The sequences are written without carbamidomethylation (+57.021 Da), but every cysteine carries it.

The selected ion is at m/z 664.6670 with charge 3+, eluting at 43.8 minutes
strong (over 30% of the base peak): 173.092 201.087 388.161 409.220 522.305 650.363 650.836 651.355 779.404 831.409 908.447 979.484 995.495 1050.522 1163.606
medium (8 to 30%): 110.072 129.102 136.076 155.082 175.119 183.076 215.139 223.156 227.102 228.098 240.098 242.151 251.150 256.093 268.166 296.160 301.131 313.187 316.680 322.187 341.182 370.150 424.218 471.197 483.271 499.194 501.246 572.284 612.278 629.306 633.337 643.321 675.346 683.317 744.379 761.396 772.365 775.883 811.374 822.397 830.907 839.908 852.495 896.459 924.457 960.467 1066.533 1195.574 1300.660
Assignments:
y1 175.119
y2 322.187
y3 409.220
y4 522.305
y5 650.363
y6 779.404
y7 908.447
y8 979.484
y9 1050.522
y10 1163.606
y11 1300.660
y11²⁺ 650.836
y13²⁺ 775.883
y14²⁺ 839.908
y15²⁺ 896.459
b2 201.087
y5-NH3 633.337
y5-H2O²⁺ 316.680
y6-H2O 761.396
y14-H2O²⁺ 830.907
b2-H2O 183.076
b3-H2O 296.160
b4-H2O 424.218
b7-H2O 811.374
b8-H2O 924.457
b9-H2O 995.495
b10-H2O 1066.533
b11-H2O 1195.574
a2 173.092
int HL-CO 223.156
int LQ 242.151
int HL 251.150
int YH 301.131
int ALQ 313.187
int SYH-H2O 370.150
int SYH 388.161
int SYHL 501.246
Imm-H 110.072
Imm-Y 136.076
Proposed peptide: Q[+0.9840]ALQSYHLAAEEQLSFR (secure, 99%)
Modified residues: deamidation on Q1
Elemental formula: C88H134N24O29
Monoisotopic mass: 1990.9749 Da
Bond coverage: 14 of 16
Protein match: T-cell surface glycoprotein CD1e, membrane-associated (CD1E, P15812)
Neutral mass: 1990.979 Da
Order not fixed by the main ion series: Q1-A2, S5-Y6

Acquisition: Origin (species): Homo sapiens. Frag. method: HCD.